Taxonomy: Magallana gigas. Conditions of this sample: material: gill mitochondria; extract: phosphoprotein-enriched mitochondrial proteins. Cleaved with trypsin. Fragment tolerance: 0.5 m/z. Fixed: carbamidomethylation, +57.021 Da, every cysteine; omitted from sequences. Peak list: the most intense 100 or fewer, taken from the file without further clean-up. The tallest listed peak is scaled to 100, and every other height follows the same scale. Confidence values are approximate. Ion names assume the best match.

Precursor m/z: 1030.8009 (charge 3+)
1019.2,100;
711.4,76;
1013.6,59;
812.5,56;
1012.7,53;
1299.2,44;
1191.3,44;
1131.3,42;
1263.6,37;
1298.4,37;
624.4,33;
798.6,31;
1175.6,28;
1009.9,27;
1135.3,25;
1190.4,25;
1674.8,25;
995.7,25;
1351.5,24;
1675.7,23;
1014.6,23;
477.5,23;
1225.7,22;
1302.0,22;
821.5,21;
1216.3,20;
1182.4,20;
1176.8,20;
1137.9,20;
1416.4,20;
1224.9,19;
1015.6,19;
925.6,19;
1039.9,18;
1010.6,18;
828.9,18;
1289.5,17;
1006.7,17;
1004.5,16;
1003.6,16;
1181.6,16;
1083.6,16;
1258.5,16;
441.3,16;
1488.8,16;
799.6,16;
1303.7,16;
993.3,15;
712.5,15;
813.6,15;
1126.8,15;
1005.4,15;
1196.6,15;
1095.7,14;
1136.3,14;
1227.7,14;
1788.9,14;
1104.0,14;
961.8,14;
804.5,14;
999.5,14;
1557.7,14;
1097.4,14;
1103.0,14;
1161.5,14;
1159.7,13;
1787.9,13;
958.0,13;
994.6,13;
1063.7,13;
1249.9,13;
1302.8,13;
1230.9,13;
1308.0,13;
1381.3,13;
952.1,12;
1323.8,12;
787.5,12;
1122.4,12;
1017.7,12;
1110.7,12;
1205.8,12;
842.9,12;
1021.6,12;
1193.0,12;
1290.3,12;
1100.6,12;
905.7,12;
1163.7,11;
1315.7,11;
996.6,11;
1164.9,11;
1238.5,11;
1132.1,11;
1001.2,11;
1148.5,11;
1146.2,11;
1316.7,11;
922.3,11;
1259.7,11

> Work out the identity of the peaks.
m/z 477.5: y4+
m/z 624.4: y5+
m/z 711.4: y6+
m/z 812.5: y7+
m/z 925.6: y8+
m/z 1012.7: y9+
m/z 1175.6: y10+
m/z 1303.7: y11+
m/z 1193.0: y20++
m/z 1249.9: y21++
m/z 821.5: b7+
m/z 1196.6: b10+
m/z 1674.8: b14+
m/z 1787.9: b15+
m/z 1083.6: b18++
m/z 1308.0: b22++
m/z 1351.5: b23++
m/z 994.6: y9-H2O+
m/z 1557.7: b13-H2O+
m/z 1131.3: b19-H2O++
m/z 1181.6: b20-H2O++
m/z 1298.4: y22-H2O++ or b22-H2O++
m/z 712.5: y6+ 13C
m/z 813.6: y7+ 13C
m/z 1675.7: b14+ 13C
m/z 1788.9: b15+ 13C

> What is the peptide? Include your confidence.
1) TQTFDNNPYDYESVLQYSLTSFSTNR (firm)

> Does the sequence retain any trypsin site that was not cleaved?
The peptide contains none.

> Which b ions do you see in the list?
b7, b10, b14, b15, b18, b22 and b23.

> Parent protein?
Metalloendopeptidase (A0A8W8NQB1), residues 313 to 338; number of other genes with the same peptide: 1.

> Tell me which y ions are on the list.
y4, y5, y6, y7, y8, y9, y10, y11, y20 and y21.